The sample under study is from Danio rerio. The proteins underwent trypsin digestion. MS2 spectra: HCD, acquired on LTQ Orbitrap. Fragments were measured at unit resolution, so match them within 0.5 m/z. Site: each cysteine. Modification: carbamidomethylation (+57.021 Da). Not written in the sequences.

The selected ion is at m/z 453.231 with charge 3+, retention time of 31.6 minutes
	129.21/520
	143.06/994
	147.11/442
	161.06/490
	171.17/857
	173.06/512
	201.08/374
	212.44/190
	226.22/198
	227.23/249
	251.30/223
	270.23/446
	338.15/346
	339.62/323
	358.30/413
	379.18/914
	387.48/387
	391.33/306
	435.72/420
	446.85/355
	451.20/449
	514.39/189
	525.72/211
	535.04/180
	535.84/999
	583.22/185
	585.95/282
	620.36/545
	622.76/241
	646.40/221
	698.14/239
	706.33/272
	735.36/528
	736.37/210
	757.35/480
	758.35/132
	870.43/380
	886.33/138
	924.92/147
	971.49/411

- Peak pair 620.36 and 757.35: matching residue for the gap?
  The separation is 136.99, consistent with histidine (H) at residue mass 137.06.

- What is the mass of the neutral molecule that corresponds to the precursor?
  (m/z − 1.00728) × 3 = 1356.671 Da.

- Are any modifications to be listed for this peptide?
  No reportable modification.

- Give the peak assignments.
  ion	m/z
y1	147.11
y5	620.36
y6	757.35
y6 2+	379.18
y7	870.43
y7 2+	435.72
y8	971.49
y9 2+	535.84
y1-H2O	129.21
a2	161.06
y6 iso1	758.35

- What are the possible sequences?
  STVVTLHCSPEK (confidence 0.99)

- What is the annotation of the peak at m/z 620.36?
  The ion observed at m/z 620.36 is y5. It represents the last 5 residues (CSPEK), charge 1+.

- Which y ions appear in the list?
  y1, y5, y6, y7, y8 and y9.

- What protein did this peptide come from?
  Endosome/lysosome-associated apoptosis and autophagy regulator family member 2 isoform X1 (elapor2b, A0A8M2BBU3), residues 800 to 811.